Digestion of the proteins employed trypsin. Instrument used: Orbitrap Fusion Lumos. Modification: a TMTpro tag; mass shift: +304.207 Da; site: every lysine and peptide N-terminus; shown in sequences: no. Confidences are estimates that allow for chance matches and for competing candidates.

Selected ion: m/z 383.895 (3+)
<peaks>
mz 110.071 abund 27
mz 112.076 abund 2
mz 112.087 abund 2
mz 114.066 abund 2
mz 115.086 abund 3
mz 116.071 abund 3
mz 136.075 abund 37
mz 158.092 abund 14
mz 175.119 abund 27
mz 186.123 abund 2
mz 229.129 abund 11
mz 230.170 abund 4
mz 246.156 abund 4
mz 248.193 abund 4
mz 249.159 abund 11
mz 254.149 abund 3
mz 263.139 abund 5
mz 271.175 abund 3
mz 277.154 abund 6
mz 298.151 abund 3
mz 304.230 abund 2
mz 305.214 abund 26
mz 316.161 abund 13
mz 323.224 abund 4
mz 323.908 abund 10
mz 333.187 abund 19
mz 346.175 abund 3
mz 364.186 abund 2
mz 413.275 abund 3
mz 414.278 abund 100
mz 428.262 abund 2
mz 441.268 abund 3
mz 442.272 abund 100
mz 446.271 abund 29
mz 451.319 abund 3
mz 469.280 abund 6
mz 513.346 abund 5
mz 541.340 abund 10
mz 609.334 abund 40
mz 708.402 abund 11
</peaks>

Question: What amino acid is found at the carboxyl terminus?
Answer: Arginine, written R.

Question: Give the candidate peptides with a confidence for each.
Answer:
1. HVYLSAR, 99%

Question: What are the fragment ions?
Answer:
m/z 110.071: imm. H
m/z 112.087: imm. R-NH3
m/z 136.075: imm. Y
m/z 158.092: y1-NH3
m/z 175.119: y1
m/z 229.129: y2-NH3
m/z 246.156: y2
m/z 249.159: internal-YL-CO
m/z 263.139: internal-VY
m/z 271.175: b2++
m/z 277.154: internal-YL
m/z 305.214: whole tag
m/z 316.161: y3-NH3
m/z 333.187: y3
m/z 346.175: internal-YLS-H2O
m/z 364.186: internal-YLS
m/z 414.278: a1
m/z 428.262: y4-H2O
m/z 442.272: b1
m/z 446.271: y4
m/z 513.346: a2
m/z 541.340: b2
m/z 609.334: y5
m/z 708.402: y6

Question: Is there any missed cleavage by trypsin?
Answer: Missed sites: 0.